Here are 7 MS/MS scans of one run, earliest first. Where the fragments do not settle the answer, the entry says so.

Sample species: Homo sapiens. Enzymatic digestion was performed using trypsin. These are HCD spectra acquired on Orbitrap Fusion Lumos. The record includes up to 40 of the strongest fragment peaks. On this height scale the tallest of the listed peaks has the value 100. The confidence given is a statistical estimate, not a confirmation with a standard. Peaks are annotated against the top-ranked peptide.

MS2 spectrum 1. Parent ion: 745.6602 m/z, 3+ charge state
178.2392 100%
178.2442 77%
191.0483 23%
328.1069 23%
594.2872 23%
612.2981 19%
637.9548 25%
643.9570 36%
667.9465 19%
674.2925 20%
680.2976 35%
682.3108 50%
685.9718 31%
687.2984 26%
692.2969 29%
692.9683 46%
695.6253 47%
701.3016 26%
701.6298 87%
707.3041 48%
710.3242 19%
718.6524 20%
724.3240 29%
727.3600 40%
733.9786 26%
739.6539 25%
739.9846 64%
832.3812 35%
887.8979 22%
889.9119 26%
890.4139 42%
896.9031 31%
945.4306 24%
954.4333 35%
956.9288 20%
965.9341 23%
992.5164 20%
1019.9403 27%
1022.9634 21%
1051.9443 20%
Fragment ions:
191.0483 b1
328.1069 b2
612.2981 y7-H2O
682.3108 y20+++
724.3240 precursor-CH4SO+++
727.3600 y8
739.6539 precursor-H2O+++
739.9846 precursor-NH3+++
889.9119 y18++
890.4139 y18++ isotope
945.4306 y19-H2O++
954.4333 y19++
992.5164 y10
1022.9634 y20++
1051.9443 b20-NH3++
Proposed peptides:
1. (+43.01)-M(+15.99)HEGDEGPGHHHKPGLGEGTP	0.40

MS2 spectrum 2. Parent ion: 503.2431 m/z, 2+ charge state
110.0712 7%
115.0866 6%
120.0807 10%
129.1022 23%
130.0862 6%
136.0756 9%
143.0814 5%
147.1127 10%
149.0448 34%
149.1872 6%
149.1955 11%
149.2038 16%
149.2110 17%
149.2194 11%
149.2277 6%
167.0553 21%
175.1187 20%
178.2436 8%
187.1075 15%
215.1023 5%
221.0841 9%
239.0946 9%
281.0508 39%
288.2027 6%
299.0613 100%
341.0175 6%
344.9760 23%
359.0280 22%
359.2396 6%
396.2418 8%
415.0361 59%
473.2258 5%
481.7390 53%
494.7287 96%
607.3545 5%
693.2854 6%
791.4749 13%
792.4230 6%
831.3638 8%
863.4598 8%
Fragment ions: -
Proposed peptides: not identified

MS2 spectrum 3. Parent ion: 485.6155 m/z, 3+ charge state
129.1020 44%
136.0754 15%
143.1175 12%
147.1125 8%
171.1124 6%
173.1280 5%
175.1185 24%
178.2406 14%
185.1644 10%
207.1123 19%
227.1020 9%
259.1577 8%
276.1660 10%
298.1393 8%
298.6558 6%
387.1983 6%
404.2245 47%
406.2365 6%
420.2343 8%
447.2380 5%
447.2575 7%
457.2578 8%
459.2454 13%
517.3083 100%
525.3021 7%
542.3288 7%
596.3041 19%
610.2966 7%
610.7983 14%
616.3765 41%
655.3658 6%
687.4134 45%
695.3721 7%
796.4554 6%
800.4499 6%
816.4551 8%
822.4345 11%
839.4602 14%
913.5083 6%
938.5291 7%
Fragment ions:
143.1175 internal-AV-CO
171.1124 internal-AV
175.1185 y1
227.1020 internal-EP
259.1577 y4++
276.1660 y2
298.1393 internal-PEA
387.1983 y3-NH3
404.2245 y3
420.2343 b7++
457.2578 y8++
517.3083 y4
525.3021 b4-NH3
542.3288 b4
616.3765 y5
687.4134 y6
816.4551 y7
822.4345 b7-NH3
839.4602 b7
913.5083 y8
938.5291 b8
Proposed peptides:
1. KK(+43.01)IEPEAVLQTR	0.80

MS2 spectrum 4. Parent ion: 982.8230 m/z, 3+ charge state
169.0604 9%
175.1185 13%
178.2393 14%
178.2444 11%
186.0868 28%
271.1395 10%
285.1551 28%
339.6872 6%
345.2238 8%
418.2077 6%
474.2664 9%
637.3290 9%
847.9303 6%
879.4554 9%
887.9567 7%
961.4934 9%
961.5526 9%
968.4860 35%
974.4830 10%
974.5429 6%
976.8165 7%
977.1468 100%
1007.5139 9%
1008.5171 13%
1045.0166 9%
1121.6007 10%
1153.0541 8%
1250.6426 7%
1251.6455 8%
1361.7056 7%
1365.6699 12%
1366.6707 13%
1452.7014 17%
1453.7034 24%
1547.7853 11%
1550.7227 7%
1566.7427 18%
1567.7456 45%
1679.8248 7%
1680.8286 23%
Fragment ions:
175.1185 y1
186.0868 internal-GAG
271.1395 internal-GAAA
339.6872 y5++
887.9567 y17++
968.4860 b9-H2O
976.8165 precursor-H2O+++
977.1468 precursor-NH3+++
1045.0166 y21++
1153.0541 y23++
1365.6699 y27-NH3++
Proposed peptides:
1. (+43.01)-RLSLESEGAGEGAAASPELSALEEAFRR	0.35

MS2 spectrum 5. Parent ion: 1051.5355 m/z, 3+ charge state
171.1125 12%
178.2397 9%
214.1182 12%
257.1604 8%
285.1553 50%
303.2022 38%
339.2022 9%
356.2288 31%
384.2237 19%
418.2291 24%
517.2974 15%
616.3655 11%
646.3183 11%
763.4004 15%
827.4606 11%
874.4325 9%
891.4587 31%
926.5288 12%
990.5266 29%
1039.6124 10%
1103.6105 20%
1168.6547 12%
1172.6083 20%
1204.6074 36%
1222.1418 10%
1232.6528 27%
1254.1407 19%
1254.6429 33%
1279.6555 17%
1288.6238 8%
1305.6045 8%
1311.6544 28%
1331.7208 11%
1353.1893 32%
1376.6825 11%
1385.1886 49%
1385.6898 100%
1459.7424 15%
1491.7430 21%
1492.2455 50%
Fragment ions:
171.1125 b2
214.1182 internal-VGG
257.1604 a4
285.1553 b4
303.2022 y3
356.2288 a5
384.2237 b5
418.2291 y4
517.2974 y5
616.3655 y6
646.3183 b7
763.4004 y7
827.4606 y8-CH4SO
874.4325 y8-NH3
891.4587 y8
926.5288 y9-CH4SO
990.5266 y9
1039.6124 y10-CH4SO
1103.6105 y10
1168.6547 y11-CH4SO
1172.6083 y22-CH4SO++
1204.6074 y22++
1222.1418 y23-CH4SO++
1232.6528 y11
1254.1407 y23++
1254.6429 y23++ isotope
1279.6555 y24-CH4SO++
1288.6238 b13
1311.6544 y24++
1331.7208 y12
1353.1893 y25-CH4SO++
1376.6825 y25-NH3++
1385.1886 y25++
1385.6898 y25++ isotope
1459.7424 y28-CH4SO++
1491.7430 y28++
1492.2455 y28++ isotope
Proposed peptides:
1. AVGGVFDVSNADRLGFSEVELVQM(+15.99)VVDGVK	0.99
Share of listed intensity explained: 97%
Cleavages seen: 17 of 29
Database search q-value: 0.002
Organism: Homo sapiens
Stretches of unproven order: A1-V2, S9-R13, L14-E18, G28-K30

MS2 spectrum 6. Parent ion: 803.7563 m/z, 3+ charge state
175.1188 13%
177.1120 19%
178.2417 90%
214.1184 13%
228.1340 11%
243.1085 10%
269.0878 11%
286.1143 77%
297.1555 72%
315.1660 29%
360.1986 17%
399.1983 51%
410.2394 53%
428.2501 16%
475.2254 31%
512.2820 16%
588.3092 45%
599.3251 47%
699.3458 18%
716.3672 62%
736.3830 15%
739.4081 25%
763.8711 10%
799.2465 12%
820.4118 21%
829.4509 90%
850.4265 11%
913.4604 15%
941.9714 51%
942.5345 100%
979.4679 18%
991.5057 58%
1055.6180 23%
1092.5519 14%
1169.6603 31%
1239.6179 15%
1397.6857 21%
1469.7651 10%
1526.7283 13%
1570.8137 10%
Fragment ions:
175.1188 y1
214.1184 b2
297.1555 b3-H2O
315.1660 b3
410.2394 b4-H2O
428.2501 b4
599.3251 y5
699.3458 y12++
736.3830 y6
763.8711 y13++
820.4118 y14++
850.4265 y7
913.4604 y16++
941.9714 y17++
979.4679 y8
991.5057 y18++
1092.5519 y9
1239.6179 y10
1397.6857 y12
1526.7283 y13
Proposed peptides:
1. (+43.01)-GLTIVGSVLEGTFLENHPQAQR	0.80

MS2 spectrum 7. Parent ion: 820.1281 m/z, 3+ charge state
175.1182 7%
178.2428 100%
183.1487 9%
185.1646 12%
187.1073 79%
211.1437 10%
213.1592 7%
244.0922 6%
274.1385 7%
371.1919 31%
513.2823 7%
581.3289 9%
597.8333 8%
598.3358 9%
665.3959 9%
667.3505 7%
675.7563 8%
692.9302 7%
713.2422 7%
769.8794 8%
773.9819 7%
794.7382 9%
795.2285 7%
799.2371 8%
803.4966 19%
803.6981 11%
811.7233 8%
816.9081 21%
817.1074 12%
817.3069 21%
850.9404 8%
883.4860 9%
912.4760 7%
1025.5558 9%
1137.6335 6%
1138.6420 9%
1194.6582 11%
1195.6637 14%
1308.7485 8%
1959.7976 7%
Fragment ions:
187.1073 y2
274.1385 y3
371.1919 y4
581.3289 y6
597.8333 b12++
598.3358 b12++ isotope
667.3505 b7
1137.6335 b11
1194.6582 b12
1195.6637 b12 isotope
Proposed peptides:
1. VRGPDAAPFLLGLLTNELPLPSPA	0.90
Share of listed intensity explained: 32%
Cleavages seen: 7 of 23
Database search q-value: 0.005
Organism: Homo sapiens
Stretches of unproven order: V1-A7, P8-L11, L13-L18, P19-L20, P23-A24